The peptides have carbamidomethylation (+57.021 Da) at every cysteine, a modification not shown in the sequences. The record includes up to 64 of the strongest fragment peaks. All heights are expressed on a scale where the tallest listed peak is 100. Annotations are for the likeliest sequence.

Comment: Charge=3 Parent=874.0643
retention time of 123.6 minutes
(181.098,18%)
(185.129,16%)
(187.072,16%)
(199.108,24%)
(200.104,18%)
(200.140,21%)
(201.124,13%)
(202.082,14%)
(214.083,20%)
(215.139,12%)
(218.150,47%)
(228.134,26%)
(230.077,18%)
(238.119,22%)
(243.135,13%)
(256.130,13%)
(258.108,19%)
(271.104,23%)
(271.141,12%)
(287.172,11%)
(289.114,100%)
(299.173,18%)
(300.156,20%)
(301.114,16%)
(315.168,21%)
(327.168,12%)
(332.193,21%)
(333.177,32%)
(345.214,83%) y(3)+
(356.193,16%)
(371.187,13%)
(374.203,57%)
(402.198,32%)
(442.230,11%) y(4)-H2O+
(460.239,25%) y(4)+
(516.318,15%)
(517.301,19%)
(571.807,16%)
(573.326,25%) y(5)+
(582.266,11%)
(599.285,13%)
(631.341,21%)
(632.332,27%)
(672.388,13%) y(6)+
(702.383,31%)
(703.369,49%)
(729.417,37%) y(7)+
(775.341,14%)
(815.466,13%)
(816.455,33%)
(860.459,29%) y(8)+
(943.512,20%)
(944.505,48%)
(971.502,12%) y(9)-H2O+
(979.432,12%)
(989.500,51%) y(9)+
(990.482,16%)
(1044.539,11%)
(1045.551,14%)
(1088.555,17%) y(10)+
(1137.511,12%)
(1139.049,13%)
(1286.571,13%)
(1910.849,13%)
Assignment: GNYGYNAASGEYGDLVEMGVLDPTK
Estimated probability: 0.90
Mods: none; Calculated mass: 2619.1799 Da; Precursor error: -3.4 ppm; Share of listed intensity explained: 21%; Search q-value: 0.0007; From protein: Chaperonin GroEL (groEL, Q1LQS4); Protein's organism: Cupriavidus metallidurans; Observed mass: 2619.171 Da; Order not fixed by the main ion series: G1-L15, P23-K25

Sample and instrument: Origin (species): Cupriavidus metallidurans CH34. Sample conditions: medium: Tris-buffered mineral salt medium with sodium gluconate. Peptides were generated by digestion with trypsin. Run on Orbitrap Exploris 480, fragmented with HCD.